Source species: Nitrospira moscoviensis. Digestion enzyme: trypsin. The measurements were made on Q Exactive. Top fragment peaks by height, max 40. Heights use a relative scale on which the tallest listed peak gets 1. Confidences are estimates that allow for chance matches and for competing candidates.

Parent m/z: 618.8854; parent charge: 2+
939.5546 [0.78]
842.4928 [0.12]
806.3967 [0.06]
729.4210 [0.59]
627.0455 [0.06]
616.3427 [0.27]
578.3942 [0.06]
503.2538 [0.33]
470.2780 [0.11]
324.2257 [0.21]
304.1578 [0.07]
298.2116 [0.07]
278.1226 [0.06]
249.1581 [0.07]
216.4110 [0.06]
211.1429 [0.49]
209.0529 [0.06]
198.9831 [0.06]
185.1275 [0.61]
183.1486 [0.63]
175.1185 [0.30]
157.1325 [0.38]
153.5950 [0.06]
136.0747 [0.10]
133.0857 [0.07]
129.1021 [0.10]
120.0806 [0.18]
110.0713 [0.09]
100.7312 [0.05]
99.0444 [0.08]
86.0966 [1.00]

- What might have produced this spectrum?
  ALLPILLGAAER
Conf.: near certain, 99%
Other contenders: none found

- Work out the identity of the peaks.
  86.0966 imm L/I, 157.1325 a2, 175.1185 y1, 183.1486 internal LP-CO, 185.1275 b2, 211.1429 internal LP, 298.2116 b3, 304.1578 y2, 324.2257 internal LLP, 470.2780 y9^2, 503.2538 y5, 616.3427 y6, 729.4210 y7, 842.4928 y8, 939.5546 y9

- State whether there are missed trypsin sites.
  There are none.